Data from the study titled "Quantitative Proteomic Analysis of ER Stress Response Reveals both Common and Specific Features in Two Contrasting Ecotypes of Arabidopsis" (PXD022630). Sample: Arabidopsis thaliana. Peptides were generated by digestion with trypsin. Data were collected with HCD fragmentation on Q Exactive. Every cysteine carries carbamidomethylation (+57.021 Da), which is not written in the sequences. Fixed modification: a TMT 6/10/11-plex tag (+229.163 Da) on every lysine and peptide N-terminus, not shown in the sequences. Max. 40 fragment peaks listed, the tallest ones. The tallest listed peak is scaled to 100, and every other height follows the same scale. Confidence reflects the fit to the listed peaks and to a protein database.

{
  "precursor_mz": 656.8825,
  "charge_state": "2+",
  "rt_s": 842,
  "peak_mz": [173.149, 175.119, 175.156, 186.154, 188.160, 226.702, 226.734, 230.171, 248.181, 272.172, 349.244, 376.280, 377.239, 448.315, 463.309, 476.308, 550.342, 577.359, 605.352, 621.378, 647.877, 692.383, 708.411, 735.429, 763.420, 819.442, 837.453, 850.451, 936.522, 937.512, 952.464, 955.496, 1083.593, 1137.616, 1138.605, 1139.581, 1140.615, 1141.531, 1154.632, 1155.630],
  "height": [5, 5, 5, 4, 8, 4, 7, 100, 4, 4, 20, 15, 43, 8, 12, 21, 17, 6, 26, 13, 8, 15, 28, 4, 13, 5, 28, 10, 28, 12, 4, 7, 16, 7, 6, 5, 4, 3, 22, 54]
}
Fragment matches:
376.280: y1+
463.309: y2+
550.342: y3+
621.378: y4+
708.411: y5+
837.453: y6+
936.522: y7+
377.239: b1+
476.308: b2+
605.352: b3+
692.383: b4+
763.420: b5+
850.451: b6+
819.442: y6-H2O+
349.244: a1+
448.315: a2+
577.359: a3+
735.429: a5+
647.877: parent-H2O++
230.171: tag ion
937.512: y7+ isotope
Rank 1: FVESASSK, 0.90
Formula: C53[13C]8H99N11[15N]2O18; Theoretical neutral mass: 1311.7440 Da; Precursor error: +4.9 ppm; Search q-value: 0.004; Source protein: Signal recognition particle subunit SRP54, chloroplastic (FFC, P37107)